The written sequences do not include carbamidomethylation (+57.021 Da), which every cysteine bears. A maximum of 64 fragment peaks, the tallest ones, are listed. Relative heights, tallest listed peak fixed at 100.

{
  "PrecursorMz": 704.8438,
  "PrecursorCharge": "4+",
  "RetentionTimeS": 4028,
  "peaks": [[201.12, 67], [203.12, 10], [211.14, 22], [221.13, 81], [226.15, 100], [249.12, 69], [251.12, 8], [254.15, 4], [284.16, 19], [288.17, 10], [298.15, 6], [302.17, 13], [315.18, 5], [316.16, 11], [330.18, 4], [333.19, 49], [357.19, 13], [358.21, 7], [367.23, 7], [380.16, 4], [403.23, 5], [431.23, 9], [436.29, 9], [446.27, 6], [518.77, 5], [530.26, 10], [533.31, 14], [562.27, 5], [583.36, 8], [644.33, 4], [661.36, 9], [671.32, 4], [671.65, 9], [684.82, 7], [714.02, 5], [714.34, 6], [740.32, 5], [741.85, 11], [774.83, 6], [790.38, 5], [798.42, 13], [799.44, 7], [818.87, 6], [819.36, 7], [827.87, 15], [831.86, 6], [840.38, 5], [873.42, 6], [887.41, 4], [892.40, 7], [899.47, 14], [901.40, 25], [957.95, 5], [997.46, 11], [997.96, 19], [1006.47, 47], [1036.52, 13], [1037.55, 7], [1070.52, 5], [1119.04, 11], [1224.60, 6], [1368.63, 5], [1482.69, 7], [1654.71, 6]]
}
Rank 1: TVTFMPKPIFGDNGSGMHTHQSIWK
P(correct): 99%
PTMs: none
Formula: C127H190N34O35S2
Theoretical neutral mass: 2815.3574 Da
Matched intensity: 87%
Protein match: Glutamine synthetase (glnA, A0A0K2G9R8)
Position in protein: 251-275
Measured neutral mass: 2815.346 Da
Residues the ladder does not order: T1-V2, F4-M5, G11-D12, G14-S15, G16-M17, W24-K25
Fragment annotation: 201.12 b_2, 211.14 int. PI, 221.13 int. TF-CO, 226.15 int. PK, 249.12 int. TF, 284.16 b_3-H2O, 302.17 b_3, 315.18 y_2-H2O, 316.16 y_2-NH3, 333.19 y_2, 357.19 int. MPK, 358.21 int. PIF, 380.16 int. TFM, 431.23 b_4-H2O, 436.29 int. PKPI, 446.27 y_3, 518.77 y_8++, 530.26 int. PIFGD, 533.31 y_4, 562.27 b_5-H2O, 583.36 int. PKPIF, 644.33 y_5-NH3, 661.36 y_5, 671.32 y_18+++, 671.65 y_18+++ isotope, 684.82 y_12++, 714.02 y_19+++, 741.85 y_13++, 798.42 y_6, 818.87 y_15-H2O++, 819.36 y_15-NH3++, 827.87 y_15++, 892.40 y_16-H2O++, 899.47 y_7, 901.40 y_16++, 957.95 y_17++, 997.46 y_18-H2O++, 997.96 y_18-NH3++, 1006.47 y_18++, 1036.52 y_8, 1070.52 y_19++, 1119.04 y_20++, 1224.60 y_10, 1368.63 y_12, 1482.69 y_13

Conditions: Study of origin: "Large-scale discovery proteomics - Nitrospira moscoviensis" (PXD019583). Sampled organism(s): Nitrospira moscoviensis. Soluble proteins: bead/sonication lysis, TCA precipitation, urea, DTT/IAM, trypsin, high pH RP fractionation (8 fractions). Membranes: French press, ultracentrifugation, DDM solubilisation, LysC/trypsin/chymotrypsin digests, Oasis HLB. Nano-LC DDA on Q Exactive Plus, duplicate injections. The enzyme used for digestion was trypsin.